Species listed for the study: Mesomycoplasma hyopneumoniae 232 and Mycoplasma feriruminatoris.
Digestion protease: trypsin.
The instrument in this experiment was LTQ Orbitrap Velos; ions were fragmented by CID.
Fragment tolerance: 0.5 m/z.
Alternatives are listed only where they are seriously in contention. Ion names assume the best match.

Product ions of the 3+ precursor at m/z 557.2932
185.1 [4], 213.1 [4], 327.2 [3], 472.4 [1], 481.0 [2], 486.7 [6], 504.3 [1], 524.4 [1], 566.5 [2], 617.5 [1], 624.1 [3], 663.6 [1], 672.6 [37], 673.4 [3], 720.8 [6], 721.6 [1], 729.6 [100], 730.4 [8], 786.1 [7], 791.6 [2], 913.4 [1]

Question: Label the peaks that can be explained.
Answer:
m/z 729.6: y12(2+)
m/z 672.6: y11(2+)
m/z 786.1: y13(2+)
m/z 486.7: y12(3+)
m/z 185.1: a2
m/z 213.1: b2
m/z 327.2: b3
m/z 624.1: y10(2+)

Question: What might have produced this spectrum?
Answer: VINPDEKQELEIDK (confidence 99%)